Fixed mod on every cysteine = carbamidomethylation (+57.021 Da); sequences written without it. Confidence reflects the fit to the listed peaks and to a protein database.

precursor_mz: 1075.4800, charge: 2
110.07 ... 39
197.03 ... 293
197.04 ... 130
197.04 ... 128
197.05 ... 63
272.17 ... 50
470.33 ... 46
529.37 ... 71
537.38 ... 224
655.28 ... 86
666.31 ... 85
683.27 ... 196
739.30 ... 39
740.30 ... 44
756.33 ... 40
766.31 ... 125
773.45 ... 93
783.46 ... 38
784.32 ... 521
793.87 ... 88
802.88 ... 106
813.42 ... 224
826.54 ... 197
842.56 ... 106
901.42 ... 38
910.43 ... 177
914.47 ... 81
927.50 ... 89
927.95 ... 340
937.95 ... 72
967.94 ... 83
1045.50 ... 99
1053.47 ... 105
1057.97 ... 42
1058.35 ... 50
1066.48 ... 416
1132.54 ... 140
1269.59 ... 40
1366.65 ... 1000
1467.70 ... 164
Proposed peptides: {"SQDSQHTPHSMTPSNATAPR": "90%"}
Modified residues: none
Calculated mass: 2148.9607 Da
Intensity explained: 62%
Protein's organism: Homo sapiens
Measured neutral mass: 2148.945 Da
What each peak is:
1366.65: y13
784.32: b7
1066.48: p-H2O++
813.42: y8
683.27: b6
910.43: y17++
1467.70: y14
1132.54: y11
766.31: b7-H2O
802.88: y15++
1045.50: y10
793.87: y15-H2O++
655.28: a6
967.94: y18++
914.47: y9
272.17: y2
756.33: a7
1269.59: y12
110.07: imm. H
901.42: y17-H2O++

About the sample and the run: Organism of origin: Homo sapiens. The sample: strain: HEK293; material: cells; extract: total proteome; method: SILAC labelling; fraction: 03. enzyme=trypsin. The spectra were recorded with HCD fragmentation.